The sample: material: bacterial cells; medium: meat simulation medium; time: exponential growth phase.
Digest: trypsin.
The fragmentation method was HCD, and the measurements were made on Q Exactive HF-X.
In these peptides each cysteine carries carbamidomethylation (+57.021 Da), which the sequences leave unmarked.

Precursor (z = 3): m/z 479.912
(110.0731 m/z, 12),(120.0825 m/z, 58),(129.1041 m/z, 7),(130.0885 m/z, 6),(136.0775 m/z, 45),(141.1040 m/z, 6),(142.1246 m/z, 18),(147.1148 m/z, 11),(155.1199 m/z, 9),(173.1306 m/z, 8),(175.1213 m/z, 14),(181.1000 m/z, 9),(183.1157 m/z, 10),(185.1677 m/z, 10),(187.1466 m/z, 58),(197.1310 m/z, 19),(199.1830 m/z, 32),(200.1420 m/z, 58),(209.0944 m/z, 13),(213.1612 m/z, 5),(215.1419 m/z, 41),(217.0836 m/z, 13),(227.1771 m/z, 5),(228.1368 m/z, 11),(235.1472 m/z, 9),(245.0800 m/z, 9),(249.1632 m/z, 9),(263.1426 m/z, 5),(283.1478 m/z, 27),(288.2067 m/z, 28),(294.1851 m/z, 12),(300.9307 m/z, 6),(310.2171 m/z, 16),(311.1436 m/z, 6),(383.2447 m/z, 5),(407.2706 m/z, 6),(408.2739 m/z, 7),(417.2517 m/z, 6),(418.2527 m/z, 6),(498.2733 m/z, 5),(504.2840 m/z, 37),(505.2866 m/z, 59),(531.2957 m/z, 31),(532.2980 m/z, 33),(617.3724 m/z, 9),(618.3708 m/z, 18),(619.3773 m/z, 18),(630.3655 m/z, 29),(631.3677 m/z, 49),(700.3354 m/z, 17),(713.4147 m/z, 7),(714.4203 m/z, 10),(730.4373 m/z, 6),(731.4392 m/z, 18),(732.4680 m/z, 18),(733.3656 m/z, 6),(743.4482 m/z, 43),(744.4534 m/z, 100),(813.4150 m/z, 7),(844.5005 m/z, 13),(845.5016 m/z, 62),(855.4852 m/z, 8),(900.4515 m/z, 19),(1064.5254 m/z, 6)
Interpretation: NIFYSLSDDHVK (confident)
Modified residues: none; Chemical formula: C65H96N16O21; Bond coverage: 7 of 11; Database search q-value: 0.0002; Precursor neutral mass: 1436.714 Da; Order not shown by the fragments: N1-I2, F3-Y4, S7-D8, H10-V11
Peak identities:
147.1148  y1
383.2447  y3
498.2733  y4
700.3354  y6
813.4150  y7
900.4515  y8
228.1368  b2
129.1041  y1-H2O
130.0885  y1-NH3
200.1420  a2
110.0731  imm H
120.0825  imm F
136.0775  imm Y
Apparently also in the isolation window: ITLVNELR/2 at m/z 479.30, with y1 175.1213, b2 215.1419, y2 288.2067, y3 417.2517, y4 531.2957, y5 630.3655, y6 743.4482, y7 844.5005